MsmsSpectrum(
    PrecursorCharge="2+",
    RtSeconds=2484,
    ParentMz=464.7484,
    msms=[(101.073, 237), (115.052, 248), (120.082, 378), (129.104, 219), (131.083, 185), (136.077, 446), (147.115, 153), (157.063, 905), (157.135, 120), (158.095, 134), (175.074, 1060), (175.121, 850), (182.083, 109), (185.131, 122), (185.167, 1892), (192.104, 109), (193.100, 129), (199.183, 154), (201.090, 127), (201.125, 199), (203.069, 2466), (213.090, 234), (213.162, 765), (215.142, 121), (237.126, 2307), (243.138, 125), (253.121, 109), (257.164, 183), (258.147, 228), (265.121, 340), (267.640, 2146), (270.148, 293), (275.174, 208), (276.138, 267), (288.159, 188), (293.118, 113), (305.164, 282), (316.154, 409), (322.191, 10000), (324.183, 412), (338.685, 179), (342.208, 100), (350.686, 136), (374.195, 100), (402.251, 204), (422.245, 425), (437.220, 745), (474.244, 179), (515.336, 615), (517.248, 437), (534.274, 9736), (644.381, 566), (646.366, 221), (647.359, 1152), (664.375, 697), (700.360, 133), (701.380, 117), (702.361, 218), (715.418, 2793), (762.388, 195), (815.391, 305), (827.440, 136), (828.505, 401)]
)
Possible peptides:
  TYEIFQK (confidence 75%)
Observed mass: 927.482 Da
Explained peaks:
147.115 y1
275.174 y2
422.245 y3
664.375 y5
827.440 y6
265.121 b2
129.104 y1-H2O
257.164 y2-H2O
258.147 y2-NH3
646.366 y5-H2O
237.126 a2
101.073 imm Q
120.082 imm F
136.077 imm Y

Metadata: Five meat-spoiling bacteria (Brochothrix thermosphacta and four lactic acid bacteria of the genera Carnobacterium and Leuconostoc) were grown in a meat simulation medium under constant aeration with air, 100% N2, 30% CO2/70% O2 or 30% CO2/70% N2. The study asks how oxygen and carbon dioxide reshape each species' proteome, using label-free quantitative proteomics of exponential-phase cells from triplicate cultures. The digesting enzyme was trypsin. The mass spectrometer used was Q Exactive HF-X, with HCD as the fragmentation method.